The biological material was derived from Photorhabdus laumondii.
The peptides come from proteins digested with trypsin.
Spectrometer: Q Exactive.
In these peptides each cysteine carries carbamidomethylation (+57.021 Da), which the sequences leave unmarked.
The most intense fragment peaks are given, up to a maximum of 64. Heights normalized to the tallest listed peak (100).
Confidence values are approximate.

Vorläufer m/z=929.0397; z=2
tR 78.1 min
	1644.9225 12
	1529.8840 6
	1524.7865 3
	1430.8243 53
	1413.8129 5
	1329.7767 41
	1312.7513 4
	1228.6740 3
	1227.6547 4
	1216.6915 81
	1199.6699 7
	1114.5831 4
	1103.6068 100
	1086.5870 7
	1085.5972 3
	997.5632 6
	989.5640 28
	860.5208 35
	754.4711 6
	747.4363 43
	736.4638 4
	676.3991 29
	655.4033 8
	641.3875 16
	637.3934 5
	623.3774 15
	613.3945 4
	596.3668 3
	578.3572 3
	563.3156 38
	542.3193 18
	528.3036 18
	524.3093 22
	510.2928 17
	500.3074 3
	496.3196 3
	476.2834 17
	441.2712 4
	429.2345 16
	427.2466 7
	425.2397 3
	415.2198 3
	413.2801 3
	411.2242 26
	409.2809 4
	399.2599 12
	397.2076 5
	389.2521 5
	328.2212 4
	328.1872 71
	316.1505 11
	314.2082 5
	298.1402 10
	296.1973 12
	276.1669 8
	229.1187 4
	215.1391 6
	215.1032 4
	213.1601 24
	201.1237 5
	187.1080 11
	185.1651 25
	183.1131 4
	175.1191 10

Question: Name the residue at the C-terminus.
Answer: Residue: arginine (R).

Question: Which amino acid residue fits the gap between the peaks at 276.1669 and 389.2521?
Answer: The observed gap, 113.0852, agrees with the residue mass of leucine or isoleucine (L/I), 113.0841.

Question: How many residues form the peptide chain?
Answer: Residues: 17.

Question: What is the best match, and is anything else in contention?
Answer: {"VLDVTLLNELALSSLTR": 0.99}

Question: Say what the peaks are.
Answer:
175.1191 → y_1
183.1131 → internal VT-H2O
185.1651 → a_2
187.1080 → internal DV-CO
201.1237 → internal VT
213.1601 → b_2
215.1032 → internal DV
215.1391 → internal TL
229.1187 → internal LD
276.1669 → y_2
296.1973 → internal VTL-H2O
298.1402 → internal DVT-H2O
314.2082 → internal VTL
316.1505 → internal DVT
328.1872 → b_3
328.2212 → internal TLL
389.2521 → y_3
429.2345 → internal LDVT
476.2834 → y_4
500.3074 → a_5
510.2928 → b_5-H2O
528.3036 → b_5
563.3156 → y_5
613.3945 → a_6
623.3774 → b_6-H2O
641.3875 → b_6
676.3991 → y_6
736.4638 → b_7-H2O
747.4363 → y_7
754.4711 → b_7
860.5208 → y_8
989.5640 → y_9
997.5632 → b_9
1085.5972 → y_10-H2O
1086.5870 → y_10-NH3
1103.6068 → y_10
1199.6699 → y_11-NH3
1216.6915 → y_11
1312.7513 → y_12-NH3
1329.7767 → y_12
1430.8243 → y_13
1529.8840 → y_14
1644.9225 → y_15

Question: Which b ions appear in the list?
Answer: b2, b3, b5, b6, b7 and b9.